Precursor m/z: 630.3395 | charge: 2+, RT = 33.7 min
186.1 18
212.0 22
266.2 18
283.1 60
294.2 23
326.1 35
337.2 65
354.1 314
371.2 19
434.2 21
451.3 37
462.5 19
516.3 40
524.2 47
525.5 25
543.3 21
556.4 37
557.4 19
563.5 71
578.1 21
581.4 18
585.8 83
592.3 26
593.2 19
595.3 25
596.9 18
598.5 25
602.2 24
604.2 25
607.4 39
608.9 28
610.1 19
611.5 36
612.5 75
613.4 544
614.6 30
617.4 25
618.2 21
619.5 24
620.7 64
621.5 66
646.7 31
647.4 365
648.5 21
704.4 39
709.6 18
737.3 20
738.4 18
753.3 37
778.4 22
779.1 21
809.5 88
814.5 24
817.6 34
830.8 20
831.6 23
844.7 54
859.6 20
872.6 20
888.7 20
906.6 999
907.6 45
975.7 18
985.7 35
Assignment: ANPAPPVGPALGQA (high, 99%)
Formula: C56H90N16O17
Theoretical neutral mass: 1258.6670 Da
Intensity explained: 67%
Backbone bonds with an ion: 7 of 13
Species: Bacillus subtilis
Measured neutral mass: 1258.664 Da
Residues whose order the peaks leave open: A1-N2, P6-V7, P9-L11, G12-A14
What each peak is: 186.1 = b2+, 266.2 = b3-NH3+, 283.1 = b3+, 337.2 = b4-NH3+, 354.1 = b4+, 434.2 = b5-NH3+, 451.3 = b5+, 556.4 = y6+, 585.8 = y13-H2O++ or b13++, 613.4 = y7+, 647.4 = b7+, 648.5 = b7+ iso1, 704.4 = b8+, 809.5 = y9+, 906.6 = y10+, 907.6 = y10+ iso1, 985.7 = b11+

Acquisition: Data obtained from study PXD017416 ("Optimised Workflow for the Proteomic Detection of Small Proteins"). The sample was sourced from Bacillus subtilis subsp. subtilis str. 168. Sample conditions: strain: 168 trp+; material: cells (intracellular proteins); extract: Lys-C digest; method: LTQ Orbitrap Elite, CID. Acquired with CID fragmentation. Fragment tolerance: 0.5 m/z.